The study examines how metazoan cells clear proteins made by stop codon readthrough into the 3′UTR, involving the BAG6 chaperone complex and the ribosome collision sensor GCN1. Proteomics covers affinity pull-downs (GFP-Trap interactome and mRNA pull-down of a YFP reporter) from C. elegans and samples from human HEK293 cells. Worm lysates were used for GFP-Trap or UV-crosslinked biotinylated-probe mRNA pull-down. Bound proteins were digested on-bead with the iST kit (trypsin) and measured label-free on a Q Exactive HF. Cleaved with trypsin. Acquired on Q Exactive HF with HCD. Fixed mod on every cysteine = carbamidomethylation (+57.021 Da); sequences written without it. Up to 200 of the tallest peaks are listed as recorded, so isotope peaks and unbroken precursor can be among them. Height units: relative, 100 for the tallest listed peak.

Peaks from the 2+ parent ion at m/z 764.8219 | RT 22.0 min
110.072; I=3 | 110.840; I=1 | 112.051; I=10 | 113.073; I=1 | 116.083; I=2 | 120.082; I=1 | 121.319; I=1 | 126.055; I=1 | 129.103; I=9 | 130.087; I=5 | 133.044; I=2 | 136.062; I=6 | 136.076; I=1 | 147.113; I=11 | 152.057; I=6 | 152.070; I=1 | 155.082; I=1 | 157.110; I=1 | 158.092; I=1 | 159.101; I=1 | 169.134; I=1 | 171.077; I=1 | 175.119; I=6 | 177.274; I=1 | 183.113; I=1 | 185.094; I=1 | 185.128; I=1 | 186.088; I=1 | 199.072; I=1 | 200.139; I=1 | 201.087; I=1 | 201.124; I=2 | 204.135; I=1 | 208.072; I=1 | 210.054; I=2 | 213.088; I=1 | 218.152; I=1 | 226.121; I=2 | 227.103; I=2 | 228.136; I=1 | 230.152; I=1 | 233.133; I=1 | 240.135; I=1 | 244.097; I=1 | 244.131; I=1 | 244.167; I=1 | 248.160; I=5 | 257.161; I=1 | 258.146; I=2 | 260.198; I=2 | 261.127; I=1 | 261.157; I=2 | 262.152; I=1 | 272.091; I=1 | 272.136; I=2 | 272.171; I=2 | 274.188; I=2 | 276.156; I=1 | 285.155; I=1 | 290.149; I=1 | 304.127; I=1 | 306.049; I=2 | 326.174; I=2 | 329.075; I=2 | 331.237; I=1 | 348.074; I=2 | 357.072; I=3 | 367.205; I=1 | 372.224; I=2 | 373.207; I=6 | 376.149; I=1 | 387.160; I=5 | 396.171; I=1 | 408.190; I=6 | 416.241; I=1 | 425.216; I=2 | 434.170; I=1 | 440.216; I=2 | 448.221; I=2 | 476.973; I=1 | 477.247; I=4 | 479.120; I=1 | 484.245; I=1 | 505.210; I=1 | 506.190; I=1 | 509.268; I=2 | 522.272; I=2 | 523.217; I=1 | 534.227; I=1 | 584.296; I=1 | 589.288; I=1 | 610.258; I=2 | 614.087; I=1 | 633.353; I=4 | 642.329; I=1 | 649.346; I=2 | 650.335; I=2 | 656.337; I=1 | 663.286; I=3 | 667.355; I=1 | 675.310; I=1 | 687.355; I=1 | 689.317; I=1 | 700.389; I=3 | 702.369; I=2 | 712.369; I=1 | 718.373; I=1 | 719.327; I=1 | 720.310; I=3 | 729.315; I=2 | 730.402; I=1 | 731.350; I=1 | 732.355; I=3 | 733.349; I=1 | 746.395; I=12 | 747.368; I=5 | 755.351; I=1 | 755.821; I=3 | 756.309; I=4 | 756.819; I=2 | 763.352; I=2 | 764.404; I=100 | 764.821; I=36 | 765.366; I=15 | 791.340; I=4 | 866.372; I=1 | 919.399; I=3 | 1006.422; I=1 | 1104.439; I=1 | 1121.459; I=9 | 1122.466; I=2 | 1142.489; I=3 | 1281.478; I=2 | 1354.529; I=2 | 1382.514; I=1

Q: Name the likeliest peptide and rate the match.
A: RDDFEGAQSDCTK
Probability: 99%
Runners-up: none in contention

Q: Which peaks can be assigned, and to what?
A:
y1: 147.113
y2: 248.160
y3: 408.190
y4: 523.217
y5: 610.258
y8: 866.372
y10: 1142.489
b2: 272.136
b3: 387.160
b4: 534.227
b5: 663.286
b7: 791.340
b7^2+: 396.171
b8: 919.399
b9: 1006.422
b10: 1121.459
b11: 1281.478
b12: 1382.514
y1-H2O: 129.103
y1-NH3: 130.087
y2-H2O: 230.152
y4-H2O: 505.210
y4-NH3: 506.190
y6-H2O: 720.310
y12-H2O: 1354.529
b10-NH3: 1104.439
p-H2O^2+: 755.821
p-NH3^2+: 756.309
p^2+: 764.821
imm. F: 120.082
imm. C(cam): 133.044
b10 13C: 1122.466

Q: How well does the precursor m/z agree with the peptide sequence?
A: Against the calculated m/z of 764.8203, the error is +2.1 ppm.

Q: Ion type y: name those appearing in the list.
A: y1, y2, y3, y4, y5, y8 and y10.

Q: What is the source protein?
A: UNC-45 (unc-45, G5EG62, Caenorhabditis elegans), residues 60 to 72.

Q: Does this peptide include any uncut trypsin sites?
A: 1, after R1.